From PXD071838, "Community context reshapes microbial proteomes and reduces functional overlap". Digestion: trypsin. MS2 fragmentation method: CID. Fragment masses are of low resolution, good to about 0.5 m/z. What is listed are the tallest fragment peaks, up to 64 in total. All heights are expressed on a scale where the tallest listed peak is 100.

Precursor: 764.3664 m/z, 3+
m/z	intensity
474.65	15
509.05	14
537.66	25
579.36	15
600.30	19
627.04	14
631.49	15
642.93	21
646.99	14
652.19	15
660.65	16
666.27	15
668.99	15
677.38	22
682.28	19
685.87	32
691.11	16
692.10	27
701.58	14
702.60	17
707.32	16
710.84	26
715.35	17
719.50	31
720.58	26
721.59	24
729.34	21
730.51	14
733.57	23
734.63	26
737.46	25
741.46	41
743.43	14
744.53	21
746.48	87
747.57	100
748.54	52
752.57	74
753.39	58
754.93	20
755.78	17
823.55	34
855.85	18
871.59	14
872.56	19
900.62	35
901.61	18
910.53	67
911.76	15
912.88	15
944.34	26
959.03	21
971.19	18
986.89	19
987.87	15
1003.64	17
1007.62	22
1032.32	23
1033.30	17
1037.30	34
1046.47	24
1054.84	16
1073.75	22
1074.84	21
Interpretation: TVTTEVEENAGSYSYSVVLDK
Posterior probability: 0.99
Modified residues: none
Elemental formula: C99H155N23O39
Precursor error: -3.4 ppm
Share of listed intensity explained: 10%
Fragment annotation: 823.55 y7 | 910.53 y8 | 959.03 b18^2+ | 900.62 b17-H2O^2+